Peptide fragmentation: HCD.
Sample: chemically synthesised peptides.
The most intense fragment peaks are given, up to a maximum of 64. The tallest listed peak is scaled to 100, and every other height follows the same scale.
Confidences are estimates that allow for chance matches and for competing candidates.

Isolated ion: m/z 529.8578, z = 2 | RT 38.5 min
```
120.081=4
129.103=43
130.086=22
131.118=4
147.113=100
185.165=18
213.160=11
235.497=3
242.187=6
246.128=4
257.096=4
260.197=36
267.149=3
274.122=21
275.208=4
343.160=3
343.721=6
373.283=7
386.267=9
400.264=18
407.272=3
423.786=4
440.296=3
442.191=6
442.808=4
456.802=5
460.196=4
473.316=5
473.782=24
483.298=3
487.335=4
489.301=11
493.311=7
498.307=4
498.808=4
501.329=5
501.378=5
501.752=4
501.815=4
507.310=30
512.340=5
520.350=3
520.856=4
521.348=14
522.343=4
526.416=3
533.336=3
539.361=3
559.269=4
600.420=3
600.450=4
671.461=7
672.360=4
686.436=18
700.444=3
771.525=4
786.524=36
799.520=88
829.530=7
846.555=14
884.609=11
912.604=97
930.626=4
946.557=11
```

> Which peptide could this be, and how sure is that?
LVARVFLIK - very high

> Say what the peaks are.
147.11 [y1], 260.20 [y2], 373.28 [y3], 520.35 [y4], 846.56 [y7], 423.79 [y7 2+], 473.32 [y8 2+], 213.16 [b2], 440.30 [b4], 539.36 [b5], 686.44 [b6], 343.72 [b6 2+], 799.52 [b7], 400.26 [b7 2+], 912.60 [b8], 456.80 [b8 2+], 129.10 [y1-H2O], 130.09 [y1-NH3], 242.19 [y2-H2O], 829.53 [y7-NH3], 522.34 [b5-NH3], 185.17 [a2], 771.53 [a7], 884.61 [a8], 520.86 [precursor-H2O 2+], 521.35 [precursor-NH3 2+], 120.08 [immonium F]

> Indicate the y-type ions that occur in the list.
y1, y2, y3, y4, y7 and y8.

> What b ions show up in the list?
b2, b4, b5, b6, b7 and b8.